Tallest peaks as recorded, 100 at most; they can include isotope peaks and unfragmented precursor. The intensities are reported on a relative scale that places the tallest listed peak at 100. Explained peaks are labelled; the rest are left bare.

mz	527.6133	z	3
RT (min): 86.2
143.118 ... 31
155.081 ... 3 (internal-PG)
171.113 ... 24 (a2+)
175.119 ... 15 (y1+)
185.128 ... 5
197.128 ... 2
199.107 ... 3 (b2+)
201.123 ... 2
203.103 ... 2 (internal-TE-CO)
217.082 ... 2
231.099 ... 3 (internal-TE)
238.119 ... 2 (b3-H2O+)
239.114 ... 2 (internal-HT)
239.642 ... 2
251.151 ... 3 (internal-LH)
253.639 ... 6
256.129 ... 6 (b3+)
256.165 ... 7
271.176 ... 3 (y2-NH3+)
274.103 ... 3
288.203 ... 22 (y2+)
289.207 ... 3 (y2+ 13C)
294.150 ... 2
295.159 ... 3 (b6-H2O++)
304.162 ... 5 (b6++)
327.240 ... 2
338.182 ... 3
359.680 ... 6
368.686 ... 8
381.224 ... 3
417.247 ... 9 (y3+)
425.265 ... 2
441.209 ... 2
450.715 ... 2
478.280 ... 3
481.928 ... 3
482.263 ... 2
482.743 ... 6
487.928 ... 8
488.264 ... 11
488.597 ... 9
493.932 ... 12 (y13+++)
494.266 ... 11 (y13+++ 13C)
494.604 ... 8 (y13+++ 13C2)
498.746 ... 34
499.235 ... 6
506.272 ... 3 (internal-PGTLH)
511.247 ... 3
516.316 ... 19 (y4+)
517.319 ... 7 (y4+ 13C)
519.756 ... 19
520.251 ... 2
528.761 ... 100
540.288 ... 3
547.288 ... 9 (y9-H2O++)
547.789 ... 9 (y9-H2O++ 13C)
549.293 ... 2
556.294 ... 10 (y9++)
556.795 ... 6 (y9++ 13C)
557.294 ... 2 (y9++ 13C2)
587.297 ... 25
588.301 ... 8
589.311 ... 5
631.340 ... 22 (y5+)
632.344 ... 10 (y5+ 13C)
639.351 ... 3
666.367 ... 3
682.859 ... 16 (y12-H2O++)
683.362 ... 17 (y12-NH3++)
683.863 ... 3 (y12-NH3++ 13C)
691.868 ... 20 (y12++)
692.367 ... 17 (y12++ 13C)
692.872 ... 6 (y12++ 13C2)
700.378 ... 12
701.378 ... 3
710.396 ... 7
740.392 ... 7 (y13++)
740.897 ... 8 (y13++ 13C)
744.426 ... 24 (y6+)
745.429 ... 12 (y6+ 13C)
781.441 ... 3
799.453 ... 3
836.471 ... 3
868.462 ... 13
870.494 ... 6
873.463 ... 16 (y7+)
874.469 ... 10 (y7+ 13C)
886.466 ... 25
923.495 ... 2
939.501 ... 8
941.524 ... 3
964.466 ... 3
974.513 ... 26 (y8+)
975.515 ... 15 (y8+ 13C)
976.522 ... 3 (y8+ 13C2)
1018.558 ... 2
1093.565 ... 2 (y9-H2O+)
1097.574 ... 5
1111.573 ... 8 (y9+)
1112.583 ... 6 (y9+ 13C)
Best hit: TPGTLHTELDVELR
Confidence: 0.99
Modifications: none | Calculated monoisotopic mass: 1579.8206 Da | Bond coverage: 12 of 13 | Neutral mass: 1579.818 Da | Residues the ladder does not order: T4-L5
Probable second peptide in the scan: GLSSAASAASAAVDHIR/3 at m/z 528.61, with 425.265 -> y3+, 540.288 -> y4+, 710.396 -> y6+, 868.462 -> y8+, 939.501 -> y9+, 1097.574 -> y11+

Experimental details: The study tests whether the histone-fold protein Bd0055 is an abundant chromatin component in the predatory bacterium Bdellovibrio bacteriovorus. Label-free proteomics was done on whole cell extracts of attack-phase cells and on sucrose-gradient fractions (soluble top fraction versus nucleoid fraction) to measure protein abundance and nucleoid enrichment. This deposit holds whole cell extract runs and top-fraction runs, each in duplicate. Recorded for this sample: organism: Bdellovibrio bacteriovorus; material: cells; extract: whole cell extract; method: Q Exactive, HCD, 120 min gradient. Proteolysis was carried out with trypsin. Precursors were fragmented using HCD.